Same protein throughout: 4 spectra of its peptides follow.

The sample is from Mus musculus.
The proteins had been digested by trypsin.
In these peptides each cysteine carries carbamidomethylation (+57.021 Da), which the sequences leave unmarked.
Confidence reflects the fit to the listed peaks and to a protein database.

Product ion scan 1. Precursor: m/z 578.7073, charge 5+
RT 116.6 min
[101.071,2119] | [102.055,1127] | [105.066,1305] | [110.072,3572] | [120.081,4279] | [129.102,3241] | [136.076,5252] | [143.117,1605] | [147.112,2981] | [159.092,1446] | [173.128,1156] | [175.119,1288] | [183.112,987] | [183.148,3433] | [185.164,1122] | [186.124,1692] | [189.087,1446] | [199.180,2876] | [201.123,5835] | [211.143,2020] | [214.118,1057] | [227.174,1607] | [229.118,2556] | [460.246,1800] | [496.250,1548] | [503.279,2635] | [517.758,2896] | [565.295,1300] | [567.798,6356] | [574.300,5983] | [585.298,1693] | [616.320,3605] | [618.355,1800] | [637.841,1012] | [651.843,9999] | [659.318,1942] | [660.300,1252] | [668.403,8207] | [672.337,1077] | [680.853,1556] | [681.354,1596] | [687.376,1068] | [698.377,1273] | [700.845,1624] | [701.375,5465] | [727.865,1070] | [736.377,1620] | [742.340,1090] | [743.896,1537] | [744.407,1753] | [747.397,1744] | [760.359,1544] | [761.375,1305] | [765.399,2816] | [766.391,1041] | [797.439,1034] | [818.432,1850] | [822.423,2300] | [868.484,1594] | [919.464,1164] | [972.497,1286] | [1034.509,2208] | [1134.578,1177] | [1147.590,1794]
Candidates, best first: {"RLEGELVAHEPAVQNVLDTAESLRDK": "near certain"}
Fragment matches: 651.843 b12++, 567.798 b10++, 574.300 y10++, 201.123 int(SL), 701.375 b13++, 616.320 b11++, 110.072 Imm-H, 129.102 y1-H2O, 147.112 y1, 517.758 y9++, 765.399 b14++, 503.279 b9++, 229.118 int(LD), 822.423 b15++, 1034.509 y9, 101.071 Imm-Q, 818.432 y7, 460.246 y8++, 618.355 y5, 1147.590 y10, 747.397 y6, 585.298 b5, 186.124 int(NV-CO), 736.377 y13-NH3++, 681.354 b6-NH3, 868.484 b8, 680.853 y12++, 565.295 y10-H2O++, 698.377 b6, 1134.578 b10, 173.128 int(SL-CO), 102.055 Imm-E, 672.337 y12-NH3++, 214.118 int(NV), 797.439 b7, 183.112 int(SL-H2O)

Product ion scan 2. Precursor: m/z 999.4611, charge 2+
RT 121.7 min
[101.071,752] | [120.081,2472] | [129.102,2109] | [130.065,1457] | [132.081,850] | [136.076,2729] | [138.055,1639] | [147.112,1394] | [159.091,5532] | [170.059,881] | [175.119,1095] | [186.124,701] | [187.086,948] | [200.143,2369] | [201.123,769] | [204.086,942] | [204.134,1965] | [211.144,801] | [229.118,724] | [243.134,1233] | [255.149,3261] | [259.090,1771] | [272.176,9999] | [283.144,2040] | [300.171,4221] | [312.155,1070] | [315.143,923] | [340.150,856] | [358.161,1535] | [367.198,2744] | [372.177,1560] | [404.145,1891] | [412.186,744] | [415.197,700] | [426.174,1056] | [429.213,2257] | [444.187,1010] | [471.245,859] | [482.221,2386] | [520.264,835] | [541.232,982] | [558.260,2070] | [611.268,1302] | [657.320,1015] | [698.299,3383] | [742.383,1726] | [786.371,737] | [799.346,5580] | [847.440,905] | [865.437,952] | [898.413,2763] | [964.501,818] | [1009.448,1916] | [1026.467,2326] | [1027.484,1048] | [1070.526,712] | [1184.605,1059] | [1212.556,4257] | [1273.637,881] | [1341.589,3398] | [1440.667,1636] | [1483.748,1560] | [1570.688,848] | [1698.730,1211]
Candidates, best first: {"WLEEVEWQVTSEDYGK": "near certain"}
Fragment matches: 272.176 a2, 799.346 y7, 159.091 Imm-W, 1212.556 y10, 300.171 b2, 1341.589 y11, 698.299 y6, 898.413 y8, 367.198 y3, 136.076 Imm-Y, 482.221 y4, 1026.467 y9, 429.213 b3, 129.102 y1-H2O, 558.260 b4, 204.134 y2, 1009.448 y9-NH3, 259.090 int(EE), 1440.667 y12, 372.177 int(LEE), 358.161 int(EEV), 147.112 y1, 611.268 y5, 243.134 int(LE), 1698.730 y14, 426.174 int(EWQ-H2O), 657.320 b5, 444.187 int(EWQ), 315.143 int(WQ), 471.245 int(LEEV), 340.150 int(EEV-H2O), 201.123 int(VT), 101.071 Imm-Q, 786.371 b6, 229.118 int(EV), 186.124 y2-H2O, 415.197 int(VEW)

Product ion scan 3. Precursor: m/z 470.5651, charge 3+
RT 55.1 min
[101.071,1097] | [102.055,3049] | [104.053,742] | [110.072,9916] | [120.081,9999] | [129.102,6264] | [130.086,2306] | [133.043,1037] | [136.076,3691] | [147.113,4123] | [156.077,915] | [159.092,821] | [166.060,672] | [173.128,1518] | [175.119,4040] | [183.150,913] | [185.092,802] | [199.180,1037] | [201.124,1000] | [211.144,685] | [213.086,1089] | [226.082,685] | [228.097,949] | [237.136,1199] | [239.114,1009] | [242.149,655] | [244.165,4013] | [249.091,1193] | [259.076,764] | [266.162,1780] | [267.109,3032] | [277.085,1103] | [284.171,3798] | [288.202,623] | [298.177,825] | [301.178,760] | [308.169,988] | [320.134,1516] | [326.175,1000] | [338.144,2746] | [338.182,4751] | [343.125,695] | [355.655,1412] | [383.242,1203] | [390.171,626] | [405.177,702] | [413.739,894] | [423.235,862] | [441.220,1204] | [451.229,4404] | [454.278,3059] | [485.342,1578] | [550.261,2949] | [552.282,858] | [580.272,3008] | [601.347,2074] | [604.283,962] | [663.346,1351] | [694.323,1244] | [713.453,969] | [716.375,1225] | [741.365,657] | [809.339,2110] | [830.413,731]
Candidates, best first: {"HEALENDFAVHK": "near certain"}
Fragment matches: 120.081 Imm-F, 110.072 Imm-H, 129.102 y1-H2O, 451.229 b4, 147.113 y1, 284.171 y2, 454.278 y4, 102.055 Imm-E, 267.109 b2, 580.272 b5, 338.144 b3, 130.086 y1-NH3, 809.339 b7, 601.347 y5, 266.162 y2-H2O, 320.134 b3-H2O, 694.323 b6, 716.375 y6, 383.242 y3, 237.136 int(VH), 239.114 a2, 423.235 a4, 552.282 a5, 301.178 y5++, 830.413 y7, 405.177 b7++

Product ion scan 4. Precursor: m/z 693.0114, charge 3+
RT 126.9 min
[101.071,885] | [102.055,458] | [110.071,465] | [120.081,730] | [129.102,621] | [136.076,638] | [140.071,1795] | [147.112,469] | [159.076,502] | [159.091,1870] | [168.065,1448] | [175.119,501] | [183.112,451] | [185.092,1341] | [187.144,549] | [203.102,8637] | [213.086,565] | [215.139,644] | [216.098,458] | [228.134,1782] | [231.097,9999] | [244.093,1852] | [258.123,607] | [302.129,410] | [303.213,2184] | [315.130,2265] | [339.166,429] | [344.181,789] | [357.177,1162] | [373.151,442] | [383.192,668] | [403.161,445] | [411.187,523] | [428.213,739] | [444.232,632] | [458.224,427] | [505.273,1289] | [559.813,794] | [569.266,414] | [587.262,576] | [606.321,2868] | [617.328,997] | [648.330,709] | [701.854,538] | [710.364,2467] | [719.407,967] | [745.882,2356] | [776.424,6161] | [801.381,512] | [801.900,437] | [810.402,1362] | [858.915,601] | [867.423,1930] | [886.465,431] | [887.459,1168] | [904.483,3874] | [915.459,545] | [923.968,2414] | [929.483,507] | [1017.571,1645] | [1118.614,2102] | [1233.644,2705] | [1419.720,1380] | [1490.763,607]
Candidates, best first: {"TELNEAWDTLQGLTSDRK": "near certain"}
Fragment matches: 231.097 b2, 203.102 a2, 776.424 y7, 904.483 y8, 606.321 y5, 1233.644 y11, 710.364 y12++, 923.968 y16++, 745.882 y13++, 315.130 int(NEA), 303.213 y2, 1118.614 y10, 867.423 y15++, 159.091 Imm-W, 244.093 int(NE), 228.134 int(LN), 1017.571 y9, 1419.720 y12, 810.402 y14++, 505.273 y4, 887.459 y8-NH3, 357.177 int(ELN), 617.328 y11++, 719.407 y6, 101.071 Imm-Q, 559.813 y10++, 344.181 b3, 428.213 int(LNEA), 215.139 int(TL), 444.232 y8-NH3++, 129.102 y1-H2O, 1490.763 y13, 258.123 int(AW), 858.915 y15-NH3++, 587.262 b5, 213.086 b2-H2O, 187.144 int(TL-CO), 915.459 y16-NH3++, 701.854 y12-NH3++, 147.112 y1, 102.055 Imm-E, 216.098 int(NE-CO), 403.161 int(WDT), 373.151 int(AWD), 801.900 y14-NH3++, 886.465 y8-H2O, 339.166 int(ELN-H2O), 458.224 b4

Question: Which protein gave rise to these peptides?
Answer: Spectrin alpha chain, erythrocytic 1 (Spta1, P08032).